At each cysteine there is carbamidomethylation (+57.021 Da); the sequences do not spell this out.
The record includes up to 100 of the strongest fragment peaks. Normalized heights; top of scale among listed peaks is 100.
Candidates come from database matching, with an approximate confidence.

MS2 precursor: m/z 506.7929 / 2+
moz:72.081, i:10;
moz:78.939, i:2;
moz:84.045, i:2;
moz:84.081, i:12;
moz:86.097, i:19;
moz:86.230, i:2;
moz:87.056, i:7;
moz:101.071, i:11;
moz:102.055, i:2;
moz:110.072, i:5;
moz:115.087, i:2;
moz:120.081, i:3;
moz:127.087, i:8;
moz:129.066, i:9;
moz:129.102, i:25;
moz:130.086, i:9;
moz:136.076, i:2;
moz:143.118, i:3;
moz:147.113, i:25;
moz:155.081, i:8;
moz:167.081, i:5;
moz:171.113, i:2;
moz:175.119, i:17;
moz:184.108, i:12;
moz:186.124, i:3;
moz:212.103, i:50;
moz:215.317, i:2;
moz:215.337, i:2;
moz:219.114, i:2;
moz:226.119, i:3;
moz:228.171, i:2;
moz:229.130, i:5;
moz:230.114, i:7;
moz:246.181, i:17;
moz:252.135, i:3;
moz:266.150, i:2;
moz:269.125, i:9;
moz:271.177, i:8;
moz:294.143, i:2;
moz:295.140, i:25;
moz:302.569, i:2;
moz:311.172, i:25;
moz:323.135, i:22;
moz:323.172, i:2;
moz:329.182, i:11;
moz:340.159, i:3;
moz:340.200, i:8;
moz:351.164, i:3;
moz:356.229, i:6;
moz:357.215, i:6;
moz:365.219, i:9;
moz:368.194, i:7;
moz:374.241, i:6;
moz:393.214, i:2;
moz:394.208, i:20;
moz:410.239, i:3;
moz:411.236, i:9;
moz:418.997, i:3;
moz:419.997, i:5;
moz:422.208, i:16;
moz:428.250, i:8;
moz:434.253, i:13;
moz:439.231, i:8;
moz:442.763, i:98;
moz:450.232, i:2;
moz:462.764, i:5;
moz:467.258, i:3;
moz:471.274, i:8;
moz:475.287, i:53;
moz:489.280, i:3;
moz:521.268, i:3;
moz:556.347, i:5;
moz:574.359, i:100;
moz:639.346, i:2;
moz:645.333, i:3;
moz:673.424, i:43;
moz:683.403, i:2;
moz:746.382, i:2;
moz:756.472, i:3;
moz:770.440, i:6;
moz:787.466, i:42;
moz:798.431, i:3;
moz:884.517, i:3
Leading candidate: AGPNVVTQVK
Assignment confidence: high, 99%
Other candidates: none close
Mods: none
Monoisotopic mass: 1011.5713 Da
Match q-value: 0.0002
Protein: Large ribosomal subunit protein uL3 (rplC, Q0RRS1)
Position in protein: 34-43
Neutral mass: 1011.571 Da
Residues whose order the peaks leave open: none
Peak labels: 72.081 (Imm-V), 84.045 (Imm-Q-NH3), 84.081 (Imm-K-NH3), 87.056 (Imm-N), 101.071 (a2), 127.087 (internal GP-CO), 129.066 (b2), 129.102 (y1-H2O), 130.086 (y1-NH3), 147.113 (y1), 155.081 (internal GP), 184.108 (internal PN-CO), 212.103 (internal PN), 226.119 (b3), 228.171 (y2-H2O), 230.114 (internal TQ), 246.181 (y2), 269.125 (internal GPN), 311.172 (internal PNV), 323.135 (b4-NH3), 329.182 (internal VTQ), 340.159 (b4), 356.229 (y3-H2O), 357.215 (y3-NH3), 368.194 (internal GPNV), 374.241 (y3), 410.239 (internal PNVV), 411.236 (a5), 422.208 (b5-NH3), 428.250 (internal VVTQ), 434.253 (y8-NH3²⁺), 439.231 (b5), 442.763 (y8²⁺), 462.764 (y9-NH3²⁺), 471.274 (y9²⁺), 475.287 (y4), 521.268 (b6-NH3), 556.347 (y5-H2O), 574.359 (y5), 639.346 (b7), 673.424 (y6), 770.440 (y7-NH3), 787.466 (y7), 884.517 (y8)

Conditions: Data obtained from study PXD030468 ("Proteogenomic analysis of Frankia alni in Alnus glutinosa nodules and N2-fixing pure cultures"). The sample was taken from Frankia alni. Sample details: strain: ACN14a. Digestion: trypsin. Mass spectrometer: Q Exactive HF.